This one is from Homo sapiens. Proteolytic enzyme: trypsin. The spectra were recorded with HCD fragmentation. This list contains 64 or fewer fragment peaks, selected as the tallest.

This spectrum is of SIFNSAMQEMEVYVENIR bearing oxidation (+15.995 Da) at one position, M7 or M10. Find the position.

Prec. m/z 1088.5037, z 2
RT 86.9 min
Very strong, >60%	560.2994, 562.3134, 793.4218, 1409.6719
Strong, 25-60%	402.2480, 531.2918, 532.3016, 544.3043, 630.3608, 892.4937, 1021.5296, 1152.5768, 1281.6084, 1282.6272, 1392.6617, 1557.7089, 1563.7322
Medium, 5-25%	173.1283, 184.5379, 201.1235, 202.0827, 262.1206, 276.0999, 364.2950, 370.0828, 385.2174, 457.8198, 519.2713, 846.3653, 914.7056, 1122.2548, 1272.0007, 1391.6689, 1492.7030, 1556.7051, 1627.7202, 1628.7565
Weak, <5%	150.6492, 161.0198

y9 at 1152.5768, y10 at 1281.6084 and y11 at 1409.6719 can be explained by M7 but not by M10. The answer is M7, corresponding to SIFNSAM(+15.99)QEMEVYVENIR.

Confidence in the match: 0.99
Interpreted peaks:
mz,ion
173.1283,a2
201.1235,b2
202.0827,int(NS)
262.1206,int(FN)
276.0999,int(M(+15.99)Q)
385.2174,y3-NH3
402.2480,y3
531.2918,y4
630.3608,y5
793.4218,y6
892.4937,y7
1021.5296,y8
1152.5768,y9
1281.6084,y10
1391.6689,y11-H2O
1392.6617,y11-NH3
1409.6719,y11
1492.7030,y12-CH4SO
1556.7051,y12
1557.7089,y12 13C
1627.7202,y13